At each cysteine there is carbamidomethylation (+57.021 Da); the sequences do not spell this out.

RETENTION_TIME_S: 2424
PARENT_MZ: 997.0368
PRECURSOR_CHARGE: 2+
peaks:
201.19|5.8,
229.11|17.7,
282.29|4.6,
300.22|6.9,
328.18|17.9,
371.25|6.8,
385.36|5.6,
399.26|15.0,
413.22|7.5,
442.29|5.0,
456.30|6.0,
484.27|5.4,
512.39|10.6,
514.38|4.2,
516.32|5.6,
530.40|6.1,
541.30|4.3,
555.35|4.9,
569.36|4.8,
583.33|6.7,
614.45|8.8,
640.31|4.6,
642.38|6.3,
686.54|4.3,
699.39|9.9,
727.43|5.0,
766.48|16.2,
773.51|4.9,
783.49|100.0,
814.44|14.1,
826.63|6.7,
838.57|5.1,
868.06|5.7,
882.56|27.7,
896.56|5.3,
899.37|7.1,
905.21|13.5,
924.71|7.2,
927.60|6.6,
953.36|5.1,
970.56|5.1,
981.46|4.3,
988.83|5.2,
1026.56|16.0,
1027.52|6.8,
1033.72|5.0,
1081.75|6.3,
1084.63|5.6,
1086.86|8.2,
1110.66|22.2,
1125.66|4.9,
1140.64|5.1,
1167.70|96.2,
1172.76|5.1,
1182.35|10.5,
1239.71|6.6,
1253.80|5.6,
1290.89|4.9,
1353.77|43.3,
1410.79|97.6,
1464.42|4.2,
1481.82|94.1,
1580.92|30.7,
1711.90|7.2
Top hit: no peptide assigned

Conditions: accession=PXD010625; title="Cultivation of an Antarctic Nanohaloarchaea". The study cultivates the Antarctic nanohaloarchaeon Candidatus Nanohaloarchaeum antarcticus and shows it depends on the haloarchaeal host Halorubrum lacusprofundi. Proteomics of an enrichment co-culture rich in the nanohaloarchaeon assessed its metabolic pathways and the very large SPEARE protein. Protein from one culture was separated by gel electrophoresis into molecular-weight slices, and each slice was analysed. Sample conditions: run type: fraction series; organism: Candidatus Nanohaloarchaeum antarcticus with Halorubrum lacusprofundi (enrichment co-culture); material: cells (whole cell protein extract); extract: SDS-PAGE gel slice, in-gel trypsin digest; fraction: gel slice below 52 kDa. The protease here was trypsin. MS/MS acquired on Orbitrap Fusion Lumos. Low-resolution MS/MS; allow 0.5 m/z on fragment masses.